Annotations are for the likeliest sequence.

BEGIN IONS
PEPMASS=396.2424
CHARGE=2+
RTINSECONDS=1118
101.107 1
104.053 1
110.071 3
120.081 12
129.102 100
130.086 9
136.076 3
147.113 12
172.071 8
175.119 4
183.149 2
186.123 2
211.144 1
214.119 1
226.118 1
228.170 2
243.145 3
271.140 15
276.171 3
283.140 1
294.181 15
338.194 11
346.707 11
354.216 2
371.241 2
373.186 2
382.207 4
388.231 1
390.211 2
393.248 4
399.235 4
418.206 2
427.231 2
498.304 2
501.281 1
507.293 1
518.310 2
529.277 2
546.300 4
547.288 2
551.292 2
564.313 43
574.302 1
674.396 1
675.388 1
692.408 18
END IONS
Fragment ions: 147.11 y1, 294.18 y2, 393.25 y3, 507.29 y4, 564.31 y5, 692.41 y6, 346.71 y6++, 228.17 b2, 399.24 b4, 498.30 b5, 129.10 y1-H2O, 130.09 y1-NH3, 276.17 y2-H2O, 547.29 y5-NH3, 675.39 y6-NH3, 338.19 y6-NH3++, 211.14 b2-NH3, 382.21 b4-NH3, 371.24 a4, 172.07 int. GN, 186.12 int. KG, 214.12 int. NV, 271.14 int. GNV, 418.21 int. GNVF, 101.11 K immonium, 120.08 F immonium
Peptide: VKGNVFK (confident)
PTMs: none
Chemical formula: C37H62N10O9
Mass error: +0.2 ppm
Matched intensity: 87%
Backbone bonds with an ion: 6 of 6
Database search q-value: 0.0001
Species: Homo sapiens
Observed mass: 790.470 Da
Residues the ladder does not order: none

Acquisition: Organism(s): Homo sapiens. Enzyme: trypsin. Instrument: Orbitrap Exploris 240, HCD.